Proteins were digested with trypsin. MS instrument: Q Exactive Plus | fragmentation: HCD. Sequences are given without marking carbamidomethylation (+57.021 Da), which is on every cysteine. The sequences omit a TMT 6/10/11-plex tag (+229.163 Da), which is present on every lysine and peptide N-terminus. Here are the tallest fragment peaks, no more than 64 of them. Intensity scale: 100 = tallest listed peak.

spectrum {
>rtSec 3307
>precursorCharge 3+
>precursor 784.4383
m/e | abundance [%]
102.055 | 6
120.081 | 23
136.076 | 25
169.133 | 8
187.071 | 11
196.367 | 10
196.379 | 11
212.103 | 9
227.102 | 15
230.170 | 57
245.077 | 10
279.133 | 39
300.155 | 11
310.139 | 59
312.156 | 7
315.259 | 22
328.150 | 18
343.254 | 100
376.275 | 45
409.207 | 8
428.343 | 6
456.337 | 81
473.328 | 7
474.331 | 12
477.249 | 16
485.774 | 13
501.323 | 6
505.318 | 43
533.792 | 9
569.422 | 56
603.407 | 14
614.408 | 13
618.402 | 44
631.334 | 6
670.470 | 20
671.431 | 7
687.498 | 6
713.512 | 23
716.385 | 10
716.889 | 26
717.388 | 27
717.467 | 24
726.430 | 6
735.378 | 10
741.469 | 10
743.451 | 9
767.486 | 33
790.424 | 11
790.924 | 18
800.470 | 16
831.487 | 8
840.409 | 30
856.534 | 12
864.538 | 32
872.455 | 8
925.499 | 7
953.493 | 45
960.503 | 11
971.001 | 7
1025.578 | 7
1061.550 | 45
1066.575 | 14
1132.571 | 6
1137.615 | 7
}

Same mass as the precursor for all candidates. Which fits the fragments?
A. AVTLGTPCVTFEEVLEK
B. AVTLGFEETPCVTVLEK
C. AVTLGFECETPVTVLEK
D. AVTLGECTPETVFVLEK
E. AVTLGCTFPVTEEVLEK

D, AVTLGECTPETVFVLEK.

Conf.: confident, 99%
Fragment ions:
immonium E 102.055
immonium F 120.081
tag ion 230.170
LGE internal 300.155
TPE-18 internal 310.139
TPE internal 328.150
y1 376.275
a3 473.328
b3 501.323
y2 505.318
b4 614.408
y3 618.402
b5 671.431
y4 717.467
b6 800.470
y5 864.538
b7 960.503
b8 1061.550